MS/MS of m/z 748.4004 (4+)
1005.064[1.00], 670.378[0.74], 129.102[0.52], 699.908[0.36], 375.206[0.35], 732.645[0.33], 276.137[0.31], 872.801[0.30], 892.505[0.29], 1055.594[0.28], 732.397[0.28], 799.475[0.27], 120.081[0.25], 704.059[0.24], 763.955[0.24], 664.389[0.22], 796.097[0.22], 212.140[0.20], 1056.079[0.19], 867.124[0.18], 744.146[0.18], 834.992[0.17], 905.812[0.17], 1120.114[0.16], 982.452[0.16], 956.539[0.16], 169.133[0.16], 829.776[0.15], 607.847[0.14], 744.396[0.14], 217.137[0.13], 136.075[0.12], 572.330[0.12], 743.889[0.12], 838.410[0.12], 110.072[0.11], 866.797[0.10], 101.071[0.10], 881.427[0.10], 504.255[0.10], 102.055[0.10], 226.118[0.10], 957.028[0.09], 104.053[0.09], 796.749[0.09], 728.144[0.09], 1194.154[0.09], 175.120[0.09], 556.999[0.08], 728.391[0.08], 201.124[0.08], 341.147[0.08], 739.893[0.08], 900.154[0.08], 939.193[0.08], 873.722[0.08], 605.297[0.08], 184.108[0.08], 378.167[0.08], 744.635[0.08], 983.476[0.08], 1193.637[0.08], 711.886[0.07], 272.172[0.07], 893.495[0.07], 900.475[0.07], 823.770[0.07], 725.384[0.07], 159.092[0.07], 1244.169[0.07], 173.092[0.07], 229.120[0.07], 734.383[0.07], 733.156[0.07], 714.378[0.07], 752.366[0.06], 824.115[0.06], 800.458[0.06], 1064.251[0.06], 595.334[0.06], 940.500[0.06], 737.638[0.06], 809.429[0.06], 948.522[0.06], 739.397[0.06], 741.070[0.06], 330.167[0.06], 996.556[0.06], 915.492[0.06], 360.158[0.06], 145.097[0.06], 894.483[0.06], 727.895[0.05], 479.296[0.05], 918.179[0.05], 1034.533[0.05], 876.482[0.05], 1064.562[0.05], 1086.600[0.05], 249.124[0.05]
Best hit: M[Oxidation]KVETFETPQDAAKALAGEVAELIRTR (0.99)
Theoretical neutral mass: 2989.5543 Da
Error: +6.1 ppm
Intensity explained: 67%
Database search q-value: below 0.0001
Protein: Glucosamine-6-phosphate deaminase (nagB, B2UN29)
Residues: 57-83
Labelled peaks: immonium Q at 101.07, immonium E at 102.06, immonium M at 104.05, immonium F at 120.08, y1+ at 175.12, VE-CO internal at 201.12, b2-CH4SO+ at 212.14, PQ internal at 226.12, VE internal at 229.12, TF internal at 249.12, b2+ at 276.14, VET internal at 330.17, PQD internal at 341.15, ETF-H2O internal at 360.16, b3+ at 375.21, ETF internal at 378.17, y8++ at 479.30, b4+ at 504.26, y16+++ at 557.00, y10++ at 572.33, y17+++ at 595.33, b5+ at 605.30, y11++ at 607.85, y12++ at 664.39, y19+++ at 670.38, y13++ at 699.91, y20+++ at 704.06, precursor-CH4SO++++ at 732.40, precursor-CH4SO++++ isotope at 732.65, precursor-H2O++++ at 743.89, precursor-NH3++++ at 744.15, precursor-NH3++++ isotope at 744.40, b6+ at 752.37, y14++ at 763.96, y22+++ at 796.10, y15++ at 799.48, y23+++ at 829.78, y16++ at 834.99, y24+++ at 872.80, y17++ at 892.51, b25+++ at 905.81, y26+++ at 948.52, y18++ at 956.54, b8+ at 982.45, y19-NH3++ at 996.56, y19++ at 1005.06, y20++ at 1055.59, y21++ at 1120.11, y22++ at 1193.64, y23++ at 1244.17

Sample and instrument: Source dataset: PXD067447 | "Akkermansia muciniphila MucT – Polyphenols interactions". This one is from Akkermansia muciniphila ATCC BAA-835. Sample conditions: strain: MucT (ATCC BAA-835); material: cells; medium: basal medium; treatment: vehicle control; time: 21 h. The enzyme used for digestion was trypsin. MS instrument: Orbitrap Exploris 480 | fragmentation: HCD.